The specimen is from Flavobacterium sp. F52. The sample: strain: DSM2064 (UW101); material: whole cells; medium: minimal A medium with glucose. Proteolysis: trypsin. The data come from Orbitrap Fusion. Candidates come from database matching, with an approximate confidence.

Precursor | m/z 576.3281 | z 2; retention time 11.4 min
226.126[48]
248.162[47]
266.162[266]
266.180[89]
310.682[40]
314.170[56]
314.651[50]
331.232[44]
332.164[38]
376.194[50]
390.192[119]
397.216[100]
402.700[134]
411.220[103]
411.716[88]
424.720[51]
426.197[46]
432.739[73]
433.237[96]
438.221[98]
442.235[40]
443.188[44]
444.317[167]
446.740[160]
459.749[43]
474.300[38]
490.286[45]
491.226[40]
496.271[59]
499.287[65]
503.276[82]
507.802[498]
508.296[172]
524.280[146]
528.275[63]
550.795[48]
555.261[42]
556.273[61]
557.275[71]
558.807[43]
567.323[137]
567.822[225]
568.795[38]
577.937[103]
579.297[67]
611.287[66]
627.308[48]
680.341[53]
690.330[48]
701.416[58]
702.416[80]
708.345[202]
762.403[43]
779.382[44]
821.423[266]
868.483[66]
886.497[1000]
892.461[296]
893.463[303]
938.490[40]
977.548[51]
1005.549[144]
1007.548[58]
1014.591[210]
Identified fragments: 266.162 is b2, 314.170 is int(EIA), 331.232 is y3, 402.700 is b7-NH3 2+, 411.220 is b7 2+, 438.221 is b8-NH3 2+, 443.188 is int(GQQE), 444.317 is y4, 446.740 is b8 2+, 499.287 is y9-NH3 2+, 503.276 is b9 2+, 507.802 is y9 2+, 567.323 is precursor-H2O 2+, 567.822 is precursor-NH3 2+, 579.297 is b5, 680.341 is a6, 690.330 is b6-H2O, 701.416 is y6, 708.345 is b6, 821.423 is b7, 868.483 is y8-H2O, 886.497 is y8, 892.461 is b8, 893.463 is b8 13C, 977.548 is a9, 1005.549 is b9, 1014.591 is y9
Putative peptide: HKGQQEIALK (prob. 99%)
Modified residues: none | Elemental formula: C50H86N16O15 | Theoretical neutral mass: 1150.6459 Da | Backbone bonds with an ion: 8 of 9 | Order not shown by the fragments: G3-Q4